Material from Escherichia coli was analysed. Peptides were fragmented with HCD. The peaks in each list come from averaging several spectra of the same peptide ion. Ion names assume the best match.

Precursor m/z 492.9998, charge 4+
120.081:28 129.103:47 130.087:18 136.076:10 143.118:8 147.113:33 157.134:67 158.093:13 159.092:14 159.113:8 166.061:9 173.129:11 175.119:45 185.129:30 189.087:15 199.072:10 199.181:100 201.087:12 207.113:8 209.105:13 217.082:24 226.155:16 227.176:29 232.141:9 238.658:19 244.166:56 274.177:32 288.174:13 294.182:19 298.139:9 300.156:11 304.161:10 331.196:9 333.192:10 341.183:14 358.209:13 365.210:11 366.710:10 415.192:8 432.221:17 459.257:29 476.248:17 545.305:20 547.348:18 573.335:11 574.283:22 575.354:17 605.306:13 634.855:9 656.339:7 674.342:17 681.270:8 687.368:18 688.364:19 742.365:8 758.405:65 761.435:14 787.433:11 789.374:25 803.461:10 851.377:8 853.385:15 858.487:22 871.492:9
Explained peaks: y1 = 147.113 | y2 = 333.192 | y5 = 605.306 | y6 = 742.365 | b2 = 185.129 | y1-H2O = 129.103 | y1-NH3 = 130.087 | a2 = 157.134 | imm W = 159.092
Matches:
  ALVSELNDKEQHGSQWK (0.90)
Theoretical neutral mass: 1967.9701 Da | Cleavages seen: 5 of 16